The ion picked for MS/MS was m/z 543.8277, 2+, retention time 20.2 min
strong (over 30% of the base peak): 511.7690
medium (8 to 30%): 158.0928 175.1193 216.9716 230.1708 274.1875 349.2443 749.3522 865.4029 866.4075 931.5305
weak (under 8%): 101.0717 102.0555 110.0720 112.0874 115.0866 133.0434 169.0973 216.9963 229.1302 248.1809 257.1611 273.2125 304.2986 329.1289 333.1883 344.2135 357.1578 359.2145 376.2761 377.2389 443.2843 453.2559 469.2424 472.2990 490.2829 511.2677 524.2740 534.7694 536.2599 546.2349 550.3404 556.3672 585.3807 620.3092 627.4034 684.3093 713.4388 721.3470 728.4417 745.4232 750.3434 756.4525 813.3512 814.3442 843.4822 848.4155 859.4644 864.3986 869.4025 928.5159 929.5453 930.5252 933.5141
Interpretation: (+229.16)-ELIQQAR (prob. 90%)
Modified residues: a TMT 6/10/11-plex tag on the N-terminus; Calculated monoisotopic mass: 1085.6396 Da; Precursor error: +1.1 ppm; Bonds covered: 5 of 6; Protein match: Laminin subunit alpha 3 (Lama3, A0A1B0GWM3); Location: 2374-2380; Order not shown by the fragments: Q5-A6
Matched peaks: 101.0717 Imm-Q; 102.0555 Imm-E; 112.0874 Imm-R-NH3; 158.0928 y1-NH3; 175.1193 y1; 229.1302 y2-NH3; 230.1708 tag ion; 359.2145 b1; 472.2990 b2; 585.3807 b3; 713.4388 b4; 728.4417 y6
Likely also present: (+229.16)-NVLAESAR (2+), giving 333.1883 y3; 443.2843 b2; 556.3672 b3; 627.4034 b4; 745.4232 y7; 843.4822 b6

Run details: Material from Rattus norvegicus was analysed. Conditions of this sample: material: adenohypophysis; multiplexed conditions: negative control and GnRH (gonadorelin) treated. enzyme=trypsin. Spectra were recorded on Q Exactive HF using HCD fragmentation.